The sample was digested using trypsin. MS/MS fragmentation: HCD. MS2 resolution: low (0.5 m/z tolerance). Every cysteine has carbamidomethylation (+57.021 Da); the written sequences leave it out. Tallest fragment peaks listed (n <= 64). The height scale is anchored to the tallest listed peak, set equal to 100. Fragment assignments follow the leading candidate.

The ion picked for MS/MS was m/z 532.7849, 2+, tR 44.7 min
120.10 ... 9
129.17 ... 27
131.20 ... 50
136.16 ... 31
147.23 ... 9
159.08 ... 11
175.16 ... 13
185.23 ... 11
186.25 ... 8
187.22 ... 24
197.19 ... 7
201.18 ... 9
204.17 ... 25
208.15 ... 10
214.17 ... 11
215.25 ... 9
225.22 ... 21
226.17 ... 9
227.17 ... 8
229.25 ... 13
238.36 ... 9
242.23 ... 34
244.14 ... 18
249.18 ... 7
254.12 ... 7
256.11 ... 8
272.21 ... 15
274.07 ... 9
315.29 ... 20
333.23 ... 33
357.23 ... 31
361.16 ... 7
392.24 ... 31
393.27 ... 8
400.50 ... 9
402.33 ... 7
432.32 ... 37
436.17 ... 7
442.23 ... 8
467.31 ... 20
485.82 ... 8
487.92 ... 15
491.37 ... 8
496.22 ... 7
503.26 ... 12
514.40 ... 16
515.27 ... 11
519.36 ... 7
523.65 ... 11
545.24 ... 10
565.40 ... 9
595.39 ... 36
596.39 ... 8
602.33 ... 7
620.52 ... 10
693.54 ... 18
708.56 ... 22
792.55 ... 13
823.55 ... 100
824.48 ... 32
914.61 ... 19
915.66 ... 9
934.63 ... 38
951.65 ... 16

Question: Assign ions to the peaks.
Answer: 129.17 (y1-18); 136.16 (Imm-Y); 147.23 (y1); 187.22 (y2-17); 204.17 (y2); 214.17 (a2); 225.22 (b2-17); 242.23 (b2); 315.29 (y3-18); 333.23 (y3); 357.23 (b3); 432.32 (y4); 595.39 (y5); 596.39 (y5 M+1); 708.56 (y6); 823.55 (y7); 824.48 (y7 M+1); 951.65 (y8)

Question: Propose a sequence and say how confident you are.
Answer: LQDIYVEGK
ID confidence: secure, 99%